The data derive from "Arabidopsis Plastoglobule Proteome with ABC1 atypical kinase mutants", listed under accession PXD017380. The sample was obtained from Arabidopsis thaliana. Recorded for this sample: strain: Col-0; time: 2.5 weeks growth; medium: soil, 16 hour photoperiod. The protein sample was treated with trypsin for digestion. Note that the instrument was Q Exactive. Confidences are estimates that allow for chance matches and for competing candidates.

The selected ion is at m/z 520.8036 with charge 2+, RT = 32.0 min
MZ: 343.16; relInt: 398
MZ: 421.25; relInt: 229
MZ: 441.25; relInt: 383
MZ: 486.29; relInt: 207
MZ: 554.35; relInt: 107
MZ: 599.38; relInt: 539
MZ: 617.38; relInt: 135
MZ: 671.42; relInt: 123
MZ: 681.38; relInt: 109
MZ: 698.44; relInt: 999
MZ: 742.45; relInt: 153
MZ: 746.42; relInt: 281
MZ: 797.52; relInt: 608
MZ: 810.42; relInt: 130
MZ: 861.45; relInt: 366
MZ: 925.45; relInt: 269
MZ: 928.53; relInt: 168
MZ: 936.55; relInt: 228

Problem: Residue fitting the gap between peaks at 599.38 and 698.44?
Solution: They sit 99.06 apart, and that matches valine (V) (residue mass 99.07).

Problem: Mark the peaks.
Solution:
698.44	y6
797.52	y7
599.38	y5
486.29	y4

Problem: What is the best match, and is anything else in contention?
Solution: NEVVLEIPK, 99%

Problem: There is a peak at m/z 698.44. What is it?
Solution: m/z 698.44 is due to y6, that is, the last 6 residues (VLEIPK), charge 1+.